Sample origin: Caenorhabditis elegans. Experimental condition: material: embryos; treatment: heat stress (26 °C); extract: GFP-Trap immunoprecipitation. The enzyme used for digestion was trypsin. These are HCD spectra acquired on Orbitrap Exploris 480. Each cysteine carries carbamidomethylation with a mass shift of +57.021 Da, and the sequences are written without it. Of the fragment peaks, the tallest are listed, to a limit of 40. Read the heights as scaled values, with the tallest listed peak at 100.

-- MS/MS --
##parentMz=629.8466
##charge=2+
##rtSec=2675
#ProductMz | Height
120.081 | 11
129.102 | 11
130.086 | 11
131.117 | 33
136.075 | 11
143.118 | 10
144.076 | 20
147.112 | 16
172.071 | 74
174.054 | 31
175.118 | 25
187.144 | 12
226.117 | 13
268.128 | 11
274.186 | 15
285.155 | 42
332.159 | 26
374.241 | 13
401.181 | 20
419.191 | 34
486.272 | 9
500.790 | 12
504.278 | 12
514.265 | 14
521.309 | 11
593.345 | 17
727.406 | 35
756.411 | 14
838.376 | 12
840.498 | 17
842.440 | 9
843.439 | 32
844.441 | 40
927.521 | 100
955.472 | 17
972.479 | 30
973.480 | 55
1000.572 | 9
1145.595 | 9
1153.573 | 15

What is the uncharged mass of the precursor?
From (m/z − 1.00728) × 2 we get 1257.679 Da.

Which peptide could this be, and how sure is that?
LW(diox)SLVPQEVR
Estimated probability: 90%
Next best: none

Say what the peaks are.
175.12 is y1+ | 274.19 is y2+ | 332.16 is b2+ | 401.18 is b3-H2O+ | 419.19 is b3+ | 514.27 is b4-H2O+ | 727.41 is y6+ | 840.50 is y7+ | 927.52 is y8+ | 1145.60 is y9+

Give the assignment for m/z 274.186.
Ion y2+ is the peak at m/z 274.186: the last 2 residues (VR), charge 1+.

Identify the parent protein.
Large ribosomal subunit protein uL15 (rpl-27a, Q9BKU5), residues 78 to 87.